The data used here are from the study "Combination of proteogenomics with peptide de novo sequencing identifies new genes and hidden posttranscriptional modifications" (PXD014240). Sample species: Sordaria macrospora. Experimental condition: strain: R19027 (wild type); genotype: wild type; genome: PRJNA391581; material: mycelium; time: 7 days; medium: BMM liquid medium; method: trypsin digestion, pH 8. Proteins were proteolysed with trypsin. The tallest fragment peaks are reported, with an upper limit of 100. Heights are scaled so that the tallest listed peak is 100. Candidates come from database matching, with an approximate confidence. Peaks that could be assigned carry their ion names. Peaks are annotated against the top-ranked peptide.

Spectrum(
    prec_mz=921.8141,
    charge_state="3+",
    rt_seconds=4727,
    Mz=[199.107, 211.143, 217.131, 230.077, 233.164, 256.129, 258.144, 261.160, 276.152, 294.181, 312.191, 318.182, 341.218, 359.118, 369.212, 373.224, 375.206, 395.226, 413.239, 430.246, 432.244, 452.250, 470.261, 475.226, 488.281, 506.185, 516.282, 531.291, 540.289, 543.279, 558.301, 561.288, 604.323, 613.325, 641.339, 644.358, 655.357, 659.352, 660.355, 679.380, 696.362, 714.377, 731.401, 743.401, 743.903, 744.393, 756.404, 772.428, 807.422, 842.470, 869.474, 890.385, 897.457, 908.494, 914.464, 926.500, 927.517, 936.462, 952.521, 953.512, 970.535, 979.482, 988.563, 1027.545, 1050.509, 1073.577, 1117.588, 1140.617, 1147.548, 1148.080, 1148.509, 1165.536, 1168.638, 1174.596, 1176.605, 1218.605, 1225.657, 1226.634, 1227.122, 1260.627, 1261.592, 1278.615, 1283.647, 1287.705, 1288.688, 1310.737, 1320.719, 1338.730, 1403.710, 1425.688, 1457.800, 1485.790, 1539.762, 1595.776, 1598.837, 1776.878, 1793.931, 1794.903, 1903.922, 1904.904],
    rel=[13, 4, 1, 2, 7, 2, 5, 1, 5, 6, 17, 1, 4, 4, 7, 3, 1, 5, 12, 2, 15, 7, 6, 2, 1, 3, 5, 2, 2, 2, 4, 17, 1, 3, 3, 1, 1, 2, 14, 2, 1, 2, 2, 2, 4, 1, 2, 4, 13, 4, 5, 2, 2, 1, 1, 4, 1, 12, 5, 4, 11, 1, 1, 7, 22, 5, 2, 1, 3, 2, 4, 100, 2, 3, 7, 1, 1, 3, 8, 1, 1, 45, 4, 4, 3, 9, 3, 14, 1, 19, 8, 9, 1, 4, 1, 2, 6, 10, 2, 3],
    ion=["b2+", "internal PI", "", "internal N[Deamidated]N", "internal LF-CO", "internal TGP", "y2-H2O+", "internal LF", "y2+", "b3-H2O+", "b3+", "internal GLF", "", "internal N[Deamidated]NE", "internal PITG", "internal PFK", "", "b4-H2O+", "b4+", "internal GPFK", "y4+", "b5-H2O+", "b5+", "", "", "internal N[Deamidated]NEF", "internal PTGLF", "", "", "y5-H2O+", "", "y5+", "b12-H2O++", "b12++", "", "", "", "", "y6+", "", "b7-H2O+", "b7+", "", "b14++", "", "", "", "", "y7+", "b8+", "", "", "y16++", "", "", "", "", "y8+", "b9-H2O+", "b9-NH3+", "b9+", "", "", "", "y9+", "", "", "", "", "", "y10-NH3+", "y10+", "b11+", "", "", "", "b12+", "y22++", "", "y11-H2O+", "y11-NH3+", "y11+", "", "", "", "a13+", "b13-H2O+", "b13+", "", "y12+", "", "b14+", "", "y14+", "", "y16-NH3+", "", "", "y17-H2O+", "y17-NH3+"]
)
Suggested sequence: TPITGPFKQPTGLFIN[Deamidated]NEFVEGVEK (95%)
Precursor error: +1.4 ppm
Bonds covered: 19 of 24
Organism: Sordaria macrospora
Observed mass: 2762.420 Da
Stretches of unproven order: T1-P2, P6-F7, P10-T11, G22-V23, E24-K25